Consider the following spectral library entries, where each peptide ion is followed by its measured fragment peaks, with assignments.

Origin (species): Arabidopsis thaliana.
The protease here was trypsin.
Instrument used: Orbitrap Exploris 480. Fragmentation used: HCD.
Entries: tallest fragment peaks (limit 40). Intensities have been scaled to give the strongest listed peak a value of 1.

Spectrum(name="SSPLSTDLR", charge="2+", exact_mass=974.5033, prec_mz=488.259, peak_mz=np.array([129.066,129.103,147.077,147.113,157.097,158.093,167.082,175.072,175.119,183.150,185.165,195.077,201.124,207.113,211.145,213.160,240.135,254.114,258.145,271.177,272.125,276.156,288.204,298.177,370.707,375.224,392.222,401.228,403.230,417.200,496.241,504.279,514.252,573.299,591.311,643.353,686.385,704.395,740.406,801.448]), i=np.array([0.086,0.043,0.247,0.046,0.026,0.019,0.018,0.147,0.074,0.573,0.047,0.019,0.038,0.018,0.229,0.055,0.020,0.071,0.078,0.020,0.020,0.111,0.650,0.057,0.024,0.036,0.089,0.387,0.031,0.017,0.027,0.085,0.107,0.023,1.000,0.024,0.035,0.537,0.018,0.438]), label=["","","a2","","","y1-NH3","","b2","y1","int(PL-CO)","","","int(LS)","","int(PL)","","","b3-H2O","","y2-NH3","b3","","y2","int(SPL)","","","y7-H2O++","y7++","y3","int(LSTD)","","y4","int(PLSTD)","","y5","","y6-H2O","y6","","y7"])
Match confidence: 99%

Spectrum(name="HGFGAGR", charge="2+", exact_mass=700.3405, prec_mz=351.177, peak_mz=np.array([120.081,122.072,129.103,130.087,138.067,143.082,147.113,156.077,158.093,167.093,167.604,171.077,175.119,177.103,195.088,200.110,205.099,227.288,227.303,237.100,259.270,262.152,287.178,310.832,324.147,325.166,326.148,335.685,342.174,343.174,360.201,399.211,500.271,507.269,512.295,528.277,547.264,564.290,628.306,670.364]), i=np.array([0.065,0.028,0.067,0.026,0.028,0.037,0.023,0.023,0.043,0.091,0.024,0.032,0.110,0.031,0.203,0.039,0.033,0.064,0.076,0.027,0.025,0.028,0.043,0.027,0.046,0.023,0.027,0.030,0.026,0.041,0.037,0.055,0.027,0.158,0.024,0.024,0.032,1.000,0.032,0.036]), label=["F immonium","","","","","","","","y1-NH3","a2","","","y1","int(GF-CO)","b2","","int(GF)","","","","","","","","b3-H2O","","","","parent-H2O++","y4-NH3","y4","","","y5","","","y6-NH3","y6","",""])
Match confidence: 98%

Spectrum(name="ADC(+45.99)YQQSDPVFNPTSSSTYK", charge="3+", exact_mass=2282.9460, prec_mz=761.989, peak_mz=np.array([120.081,122.010,125.907,129.103,136.076,152.732,169.134,176.887,177.543,187.072,227.291,227.306,273.793,276.649,310.179,313.116,335.356,336.069,435.715,498.262,511.225,585.291,592.279,672.323,773.370,870.424,957.307,984.469,1093.526,1131.535,1153.423,1302.855,1627.114,1782.983,1883.274,2020.546,2145.484]), i=np.array([1.000,0.106,0.083,0.148,0.247,0.071,0.216,0.088,0.091,0.136,0.956,0.206,0.093,0.087,0.107,0.104,0.092,0.204,0.154,0.118,0.101,0.159,0.103,0.250,0.180,0.900,0.179,0.265,0.119,0.256,0.115,0.099,0.095,0.103,0.102,0.100,0.096]), label=["F immonium","","","y1-H2O","Y immonium","","","","","b2","","","","","y2","","","b3","y8++","y4","","y5","","y6","y7","y8","b8","y9","","y10","b10","","","","","",""])
Match confidence: 99%